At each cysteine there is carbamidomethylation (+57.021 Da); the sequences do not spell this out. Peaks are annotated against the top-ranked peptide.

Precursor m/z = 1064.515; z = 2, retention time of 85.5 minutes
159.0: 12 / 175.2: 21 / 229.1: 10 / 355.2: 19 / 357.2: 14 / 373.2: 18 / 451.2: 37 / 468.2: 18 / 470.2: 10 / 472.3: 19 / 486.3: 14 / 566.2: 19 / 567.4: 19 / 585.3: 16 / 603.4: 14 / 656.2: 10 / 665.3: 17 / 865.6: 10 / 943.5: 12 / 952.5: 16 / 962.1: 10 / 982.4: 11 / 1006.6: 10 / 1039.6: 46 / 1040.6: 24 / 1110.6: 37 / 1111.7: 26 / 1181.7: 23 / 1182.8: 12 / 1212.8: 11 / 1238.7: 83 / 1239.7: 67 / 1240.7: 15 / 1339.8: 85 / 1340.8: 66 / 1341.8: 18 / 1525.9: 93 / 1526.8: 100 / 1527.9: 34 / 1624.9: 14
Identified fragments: 175.2 is y1; 451.2 is y3; 566.2 is y4; 665.3 is y5; 865.6 is y7; 952.5 is y8; 1039.6 is y9; 1110.6 is y10; 1181.7 is y11; 1238.7 is y12; 1339.8 is y13; 1525.9 is y14; 1624.9 is y15; 229.1 is b2; 603.4 is b6; 486.3 is b5-H2O; 585.3 is b6-H2O; 159.0 is Imm-W; 1040.6 is y9 M+1; 1111.7 is y10 M+1; 1182.8 is y11 M+1; 1239.7 is y12 M+1; 1340.8 is y13 M+1; 1526.8 is y14 M+1
Top candidate: LDSSTVWTGAASSSLVDFER
Confidence: secure
Mods: none; Chemical formula: C92H142N24O34; Calculated monoisotopic mass: 2127.0120 Da; Cleavages seen: 14 of 19; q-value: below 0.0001; Protein: Helicase associated domain (Ha2) protein (TGME49_318440, A0A125YMN8); Residues: 665-684; Protein's organism: Toxoplasma gondii; Measured neutral mass: 2127.015 Da

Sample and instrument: The sample was obtained from Toxoplasma gondii. The proteins were cleaved with trypsin. Instrument used: Orbitrap Eclipse. Expect fragment mass errors of up to 0.5 m/z.